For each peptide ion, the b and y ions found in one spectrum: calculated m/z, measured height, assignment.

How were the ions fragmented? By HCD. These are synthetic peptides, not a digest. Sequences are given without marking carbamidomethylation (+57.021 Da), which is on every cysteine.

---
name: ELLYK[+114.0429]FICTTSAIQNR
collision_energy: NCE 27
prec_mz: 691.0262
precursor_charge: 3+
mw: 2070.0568
mz: [175.119, 243.134, 289.162, 344.690, 356.218, 417.220, 519.281, 525.753, 530.305, 582.296, 601.342, 688.374, 761.419, 776.899, 789.421, 858.430, 890.469, 908.488, 914.972, 1021.572, 1050.500, 1163.584, 1310.652]
intensity: [7, 50, 9, 6, 24, 43, 19, 20, 62, 9, 59, 100, 9, 53, 80, 56, 93, 13, 40, 7, 71, 20, 17]
label: ["y(1)", "b(2)", "y(2)", "y(6)++", "b(3)", "y(3)", "b(4)", "y(9)++", "y(4)", "y(10)++", "y(5)", "y(6)", "b(5)", "y(12)++", "y(7)", "y(13)++", "y(8)", "b(6)", "y(14)++", "b(7)", "y(9)", "y(10)", "y(11)"]

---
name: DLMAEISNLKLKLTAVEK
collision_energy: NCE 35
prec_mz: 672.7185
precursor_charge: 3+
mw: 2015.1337
mz: [147.113, 229.118, 276.155, 360.159, 375.224, 431.196, 446.261, 515.337, 547.309, 560.238, 571.879, 628.900, 660.393, 672.417, 728.958, 788.488, 793.480, 821.466, 828.998, 894.519, 901.572, 1029.667, 1142.751]
intensity: [13, 100, 20, 25, 8, 8, 7, 2, 8, 3, 2, 5, 7, 29, 29, 7, 38, 3, 73, 40, 8, 7, 2]
label: ["y(1)", "b(2)", "y(2)", "b(3)", "y(3)", "b(4)", "y(4)", "y(9)++", "y(5)", "b(5)", "y(10)++", "y(11)++", "y(6)", "y(12)++", "y(13)++", "y(7)", "y(14)++", "b(15)++", "y(15)++", "y(16)++", "y(8)", "y(9)", "y(10)"]

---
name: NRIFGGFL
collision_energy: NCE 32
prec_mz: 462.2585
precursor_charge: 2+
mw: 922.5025
mz: [132.102, 271.151, 279.170, 384.235, 531.304, 588.325, 645.347, 792.415]
intensity: [52, 9, 13, 4, 9, 8, 100, 59]
label: ["y(1)", "b(2)", "y(2)", "b(3)", "b(4)", "b(5)", "b(6)", "b(7)"]

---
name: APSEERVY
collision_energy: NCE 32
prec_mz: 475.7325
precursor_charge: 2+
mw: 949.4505
mz: [169.097, 182.081, 256.129, 437.251, 440.214, 566.293, 695.336, 782.368, 879.421]
intensity: [9, 3, 3, 5, 61, 19, 23, 100, 13]
label: ["b(2)", "y(1)", "b(3)", "y(3)", "y(7)++", "y(4)", "y(5)", "y(6)", "y(7)"]